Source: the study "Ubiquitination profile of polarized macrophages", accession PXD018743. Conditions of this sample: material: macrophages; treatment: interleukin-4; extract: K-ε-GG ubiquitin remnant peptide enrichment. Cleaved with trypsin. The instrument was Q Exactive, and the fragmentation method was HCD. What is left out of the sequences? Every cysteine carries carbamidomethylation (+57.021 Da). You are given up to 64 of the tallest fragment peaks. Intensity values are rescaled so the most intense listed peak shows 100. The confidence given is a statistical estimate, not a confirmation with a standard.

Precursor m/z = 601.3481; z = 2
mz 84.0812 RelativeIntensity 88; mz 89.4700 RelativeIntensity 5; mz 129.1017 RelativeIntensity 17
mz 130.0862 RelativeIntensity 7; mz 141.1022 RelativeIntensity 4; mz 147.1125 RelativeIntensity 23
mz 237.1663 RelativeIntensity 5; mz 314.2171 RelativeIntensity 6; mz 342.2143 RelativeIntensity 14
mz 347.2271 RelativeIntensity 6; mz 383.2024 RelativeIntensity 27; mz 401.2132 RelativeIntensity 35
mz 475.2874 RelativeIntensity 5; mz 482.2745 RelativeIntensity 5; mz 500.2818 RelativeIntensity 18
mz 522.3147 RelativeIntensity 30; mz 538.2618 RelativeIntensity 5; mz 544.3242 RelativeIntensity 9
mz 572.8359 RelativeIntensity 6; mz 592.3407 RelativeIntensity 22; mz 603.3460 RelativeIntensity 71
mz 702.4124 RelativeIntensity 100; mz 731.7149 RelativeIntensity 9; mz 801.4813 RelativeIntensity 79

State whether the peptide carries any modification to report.
Yes. Modification(s): a diglycine remnant of ubiquitin on K3.

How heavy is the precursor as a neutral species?
Taking the proton mass 1.00728 off the m/z and then multiplying by 2 gives 1200.682 Da.

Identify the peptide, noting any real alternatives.
GTK[GG]VVGAQSLK
Confidence in the match: very strong, 99%

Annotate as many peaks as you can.
immonium K-NH3 at 84.0812 | y1-H2O at 129.1017 | y1-NH3 at 130.0862 | y1 at 147.1125 | internal K[GG]V-CO at 314.2171 | internal K[GG]V at 342.2143 | y3 at 347.2271 | b3-H2O at 383.2024 | b3 at 401.2132 | y4 at 475.2874 | b4-H2O at 482.2745 | b4 at 500.2818 | y9++ at 522.3147 | y10++ at 572.8359 | p-H2O++ at 592.3407 | y6 at 603.3460 | y7 at 702.4124 | y8 at 801.4813

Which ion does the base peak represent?
The peak at m/z 702.4124 is the ion y7, which here means the last 7 residues (VGAQSLK), charge 1+.

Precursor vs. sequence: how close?
The mass error is -0.8 ppm, as the calculated m/z is 601.3486.

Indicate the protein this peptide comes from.
6-phosphogluconate dehydrogenase, decarboxylating (Pgd, Q9DCD0), residues 49 to 59.

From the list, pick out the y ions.
y1, y3, y4, y6, y7, y8, y9 and y10.